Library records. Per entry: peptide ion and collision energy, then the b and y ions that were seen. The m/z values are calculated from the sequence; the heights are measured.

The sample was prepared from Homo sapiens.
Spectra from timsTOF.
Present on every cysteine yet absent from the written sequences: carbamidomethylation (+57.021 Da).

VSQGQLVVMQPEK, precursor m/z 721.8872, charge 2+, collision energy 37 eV
187.1077 19 [b2]
276.1554 13 [y2]
315.1663 16 [b3]
372.1878 10 [b4]
373.2082 100 [y3]
500.2463 23 [b5]
501.2668 40 [y4]
613.3304 55 [b6]
632.3073 52 [y5]
712.3988 18 [b7]
731.3756 83 [y6]
811.4672 14 [b8]
830.4440 95 [y7]
942.5077 10 [b9]
943.5281 22 [y8]
1070.5663 15 [b10]
1071.5867 33 [y9]
1128.6082 32 [y10]
1256.6667 6 [y11]

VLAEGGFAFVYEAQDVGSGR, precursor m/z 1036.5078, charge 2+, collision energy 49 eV
376.1939 56 [y4]
470.2609 74 [b5]
475.2623 84 [y5]
527.2824 100 [b6]
590.2892 59 [y6]
718.3478 25 [y7]
745.3879 27 [b8]
789.3849 57 [y8]
892.4564 45 [b9]
918.4276 40 [y9]
991.5247 59 [b10]
1081.4908 44 [y10]
1180.5593 47 [y11]

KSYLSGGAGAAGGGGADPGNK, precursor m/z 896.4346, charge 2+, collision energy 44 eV
318.1772 34 [y3]
415.2299 100 [y4]
530.2569 69 [y5]
579.3137 24 [b5]
636.3351 33 [b6]
693.3566 23 [b7]
715.3369 29 [y8]
764.3937 38 [b8]
772.3584 33 [y9]
821.4152 27 [b9]
829.3799 23 [y10]
892.4523 30 [b10]
900.4170 49 [y11]
963.4894 41 [b11]
1020.5109 6 [b12]
1028.4756 16 [y13]
1099.5127 23 [y14]
1213.5557 20 [y16]
1377.6393 25 [b17]

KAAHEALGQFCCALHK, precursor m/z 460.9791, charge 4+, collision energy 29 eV
389.7140 91 [b8²⁺]
397.2558 32 [y3]
408.2354 73 [b4]
453.7432 88 [b9²⁺]
468.2929 59 [y4]
537.2780 48 [b5]
560.7549 100 [y9²⁺]
607.2928 58 [b11²⁺]
608.3151 42 [b6]
628.3235 53 [y5]
721.3992 78 [b7]
778.4206 49 [b8]
788.3542 77 [y6]
935.4226 47 [y7]
1120.5027 50 [y9]

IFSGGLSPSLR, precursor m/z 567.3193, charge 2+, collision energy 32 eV
261.1598 71 [b2]
472.2878 38 [y4]
559.3198 100 [y5]
662.3508 23 [b7]
672.4039 37 [y6]
729.4254 32 [y7]
786.4468 78 [y8]
846.4356 40 [b9]
873.4789 100 [y9]
1020.5472 37 [y10]